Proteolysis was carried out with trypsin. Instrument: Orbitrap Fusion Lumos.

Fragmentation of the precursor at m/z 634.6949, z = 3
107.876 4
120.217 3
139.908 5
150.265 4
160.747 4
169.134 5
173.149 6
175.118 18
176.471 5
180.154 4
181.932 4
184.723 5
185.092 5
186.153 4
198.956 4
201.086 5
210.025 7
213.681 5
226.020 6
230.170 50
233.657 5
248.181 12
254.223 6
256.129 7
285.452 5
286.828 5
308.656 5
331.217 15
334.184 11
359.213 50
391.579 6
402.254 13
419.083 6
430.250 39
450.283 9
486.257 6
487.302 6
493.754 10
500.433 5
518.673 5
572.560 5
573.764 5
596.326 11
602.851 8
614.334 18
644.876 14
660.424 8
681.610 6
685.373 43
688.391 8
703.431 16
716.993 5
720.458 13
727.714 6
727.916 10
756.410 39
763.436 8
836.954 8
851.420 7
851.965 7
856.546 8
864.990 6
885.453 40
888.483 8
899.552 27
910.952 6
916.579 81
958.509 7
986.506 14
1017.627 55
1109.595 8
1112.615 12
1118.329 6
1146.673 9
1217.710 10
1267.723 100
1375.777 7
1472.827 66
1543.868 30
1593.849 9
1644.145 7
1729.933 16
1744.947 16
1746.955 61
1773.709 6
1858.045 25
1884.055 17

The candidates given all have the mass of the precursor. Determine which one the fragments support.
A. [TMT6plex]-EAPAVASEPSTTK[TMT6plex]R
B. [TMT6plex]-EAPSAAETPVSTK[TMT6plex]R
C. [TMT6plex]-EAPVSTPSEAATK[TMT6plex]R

B, [TMT6plex]-EAPSAAETPVSTK[TMT6plex]R. Matched b and y ions stand at 7 for A, 18 for B and 7 for C.

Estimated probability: 0.99
Matched peaks:
y1 175.118
y4 720.458
y6 916.579
y7 1017.627
y8 1146.673
y9 1217.710
y10++ 644.876
y11 1375.777
y11++ 688.391
y12 1472.827
y13 1543.868
b1 359.213
b2 430.250
b4 614.334
b5 685.373
b6 756.410
b7 885.453
b8 986.506
y4-NH3 703.431
y6-NH3 899.552
y6-NH3++ 450.283
y12-H2O++ 727.916
y13-H2O++ 763.436
b4-H2O 596.326
a1 331.217
a2 402.254
a8 958.509
internal PS 185.092
internal AE 201.086
internal APS 256.129
tag ion 230.170